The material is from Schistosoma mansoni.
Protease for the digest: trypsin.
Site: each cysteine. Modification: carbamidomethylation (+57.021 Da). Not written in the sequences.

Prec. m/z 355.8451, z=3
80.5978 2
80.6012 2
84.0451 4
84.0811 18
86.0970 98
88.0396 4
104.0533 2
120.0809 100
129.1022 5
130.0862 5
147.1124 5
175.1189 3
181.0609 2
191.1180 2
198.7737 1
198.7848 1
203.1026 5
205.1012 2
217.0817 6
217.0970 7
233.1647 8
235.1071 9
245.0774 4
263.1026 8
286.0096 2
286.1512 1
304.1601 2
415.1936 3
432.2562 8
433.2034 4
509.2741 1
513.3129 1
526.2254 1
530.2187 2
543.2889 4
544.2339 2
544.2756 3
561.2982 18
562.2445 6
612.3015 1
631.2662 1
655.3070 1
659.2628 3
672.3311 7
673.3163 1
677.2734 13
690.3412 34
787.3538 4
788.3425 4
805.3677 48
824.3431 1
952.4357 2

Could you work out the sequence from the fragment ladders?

From precursor m/z 355.8451 and charge 3+, the neutral mass comes to 1064.513 Da.

y series from the C-terminal end, starting value H2O + H+ (19.018):
y1 147.1124: +128.0946 = K
y3 432.2562: +285.1438 = a gap consistent with E + R, or V + W
y4 561.2982: +129.0420 = E
y5 690.3412: +129.0430 = E
y6 805.3677: +115.0265 = D
y7 952.4357: +147.0680 = F
Last y -> MH+ (whole peptide): 113.09 = L/I

The steps fix LFDEE[285.1438]K, where a mass stands for residues that they leave open. Each L may be isoleucine.

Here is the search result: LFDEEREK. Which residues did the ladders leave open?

Gap 285.1438 -> RE (285.144)
The peptide's calculated mass is 1064.514 Da.

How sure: firm, 99%
Peak assignments:
84.0451 → imm. E-18
84.0811 → imm. K-17
86.0970 → imm. L/I
88.0396 → imm. D
120.0809 → imm. F
129.1022 → y1-18
130.0862 → y1-17
147.1124 → y1
217.0817 → internal DE-28
233.1647 → a2
235.1071 → internal FD-28
245.0774 → internal DE
263.1026 → internal FD
286.1512 → internal ER
415.1936 → internal EER
432.2562 → y3
530.2187 → internal DEER
543.2889 → y4-18
544.2339 → internal EERE
544.2756 → y4-17
561.2982 → y4
672.3311 → y5-18
673.3163 → y5-17
690.3412 → y5
787.3538 → y6-18
788.3425 → y6-17
805.3677 → y6
952.4357 → y7